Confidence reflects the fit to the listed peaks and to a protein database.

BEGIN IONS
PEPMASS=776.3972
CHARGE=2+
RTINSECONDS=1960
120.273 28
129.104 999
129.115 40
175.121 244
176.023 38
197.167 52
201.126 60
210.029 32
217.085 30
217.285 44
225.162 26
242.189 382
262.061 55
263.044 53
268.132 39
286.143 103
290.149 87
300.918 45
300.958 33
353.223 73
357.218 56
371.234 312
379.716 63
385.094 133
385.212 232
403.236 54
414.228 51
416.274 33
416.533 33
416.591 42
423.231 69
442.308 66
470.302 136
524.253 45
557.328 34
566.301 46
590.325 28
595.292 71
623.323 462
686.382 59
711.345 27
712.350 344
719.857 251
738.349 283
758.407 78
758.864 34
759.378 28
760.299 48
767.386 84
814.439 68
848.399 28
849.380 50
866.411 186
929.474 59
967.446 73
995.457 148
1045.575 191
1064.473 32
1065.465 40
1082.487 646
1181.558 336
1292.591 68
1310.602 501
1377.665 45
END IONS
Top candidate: LKEVSEQN(deam)GYIDR - 99%
Modifications: deamidation on N8
Elemental formula: C66H106N18O25
Monoisotopic mass: 1550.7577 Da
Bond coverage: 12 of 12
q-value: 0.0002
Fragment ions:
m/z 129.115: imm(R)
m/z 175.121: y1
m/z 217.085: SE internal
m/z 225.162: b2-NH3
m/z 242.189: b2
m/z 290.149: y2
m/z 353.223: b3-H2O
m/z 357.218: KEV internal
m/z 371.234: b3
m/z 403.236: y3
m/z 442.308: a4
m/z 470.302: b4
m/z 566.301: y4
m/z 623.323: y5
m/z 686.382: b6
m/z 711.345: y12-NH3++
m/z 719.857: y12++
m/z 738.349: y6
m/z 767.386: precursor-H2O++
m/z 814.439: b7
m/z 848.399: y7-H2O
m/z 849.380: y7-NH3
m/z 866.411: y7
m/z 929.474: b8
m/z 995.457: y8
m/z 1064.473: y9-H2O
m/z 1065.465: y9-NH3
m/z 1082.487: y9
m/z 1181.558: y10
m/z 1292.591: y11-H2O
m/z 1310.602: y11
m/z 1377.665: b12

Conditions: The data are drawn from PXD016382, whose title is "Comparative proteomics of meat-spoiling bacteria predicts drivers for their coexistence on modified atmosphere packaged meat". The sample: material: bacterial cells; medium: meat simulation medium; time: exponential growth phase. Enzyme: trypsin. Mass spectrometer Q Exactive HF-X, fragmentation HCD.